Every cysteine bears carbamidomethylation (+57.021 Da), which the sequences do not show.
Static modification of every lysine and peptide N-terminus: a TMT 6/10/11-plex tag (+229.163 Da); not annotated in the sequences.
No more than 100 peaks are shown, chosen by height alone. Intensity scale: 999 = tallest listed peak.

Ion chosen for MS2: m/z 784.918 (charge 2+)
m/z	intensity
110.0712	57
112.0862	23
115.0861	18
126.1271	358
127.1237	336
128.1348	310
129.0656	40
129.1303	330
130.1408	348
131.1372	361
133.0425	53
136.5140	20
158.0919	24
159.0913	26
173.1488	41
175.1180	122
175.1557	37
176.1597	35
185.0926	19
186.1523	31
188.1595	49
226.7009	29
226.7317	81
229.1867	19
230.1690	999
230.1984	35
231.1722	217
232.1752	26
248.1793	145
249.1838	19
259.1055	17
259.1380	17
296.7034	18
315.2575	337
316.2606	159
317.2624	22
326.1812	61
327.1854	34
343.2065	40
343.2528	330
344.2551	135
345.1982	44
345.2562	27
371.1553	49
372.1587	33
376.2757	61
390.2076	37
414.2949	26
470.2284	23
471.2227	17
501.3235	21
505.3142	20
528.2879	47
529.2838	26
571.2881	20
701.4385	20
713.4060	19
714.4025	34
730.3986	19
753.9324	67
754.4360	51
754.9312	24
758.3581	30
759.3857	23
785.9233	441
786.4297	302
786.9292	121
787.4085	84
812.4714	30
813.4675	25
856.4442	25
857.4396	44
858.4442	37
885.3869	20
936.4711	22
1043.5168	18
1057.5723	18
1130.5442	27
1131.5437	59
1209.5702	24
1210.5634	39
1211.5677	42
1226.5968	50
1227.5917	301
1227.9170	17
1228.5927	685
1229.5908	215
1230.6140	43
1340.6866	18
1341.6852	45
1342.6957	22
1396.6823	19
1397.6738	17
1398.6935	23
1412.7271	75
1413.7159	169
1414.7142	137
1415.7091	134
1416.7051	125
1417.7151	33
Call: IPSGEVWGGNPAR
Estimated confidence: near certain
Close rivals: -
Mods: only the fixed ones | Chemical formula: C67[13C]4H110N19[15N]O20 | Monoisotopic mass: 1567.8310 Da | Cleavages seen: 6 of 12 | Protein: Gamma carbonic anhydrase 1, mitochondrial (GAMMACA1, Q9FWR5) | Location: 175-187 | Stretches of unproven order: P2-E5, G8-N10, P11-A12
Fragment matches: 112.0862 is immonium R-NH3, 126.1271 is tag reporter, 127.1237 is tag reporter, 128.1348 is tag reporter, 129.1303 is tag reporter, 130.1408 is tag reporter, 131.1372 is tag reporter, 158.0919 is y1-NH3, 159.0913 is immonium W, 175.1180 is y1, 230.1690 is tag ion, 231.1722 is tag ion iso1, 232.1752 is tag ion iso2, 315.2575 is a1, 316.2606 is a1 iso1, 317.2624 is a1 iso2, 326.1812 is y3-NH3, 343.2065 is y3, 343.2528 is b1, 344.2551 is b1 iso1, 345.2562 is b1 iso2, 371.1553 is int(PSGE), 470.2284 is int(PSGEV), 571.2881 is y6, 713.4060 is b5, 812.4714 is b6, 813.4675 is b6 iso1, 856.4442 is y8, 1209.5702 is b10-NH3, 1226.5968 is b10

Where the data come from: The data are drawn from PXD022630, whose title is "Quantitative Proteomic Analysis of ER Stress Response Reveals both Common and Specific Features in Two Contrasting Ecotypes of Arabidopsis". The sample comes from Arabidopsis thaliana. Recorded for this sample: material: whole seedlings. Proteins were cut into peptides with trypsin. Instrument: Q Exactive (fragmentation by HCD).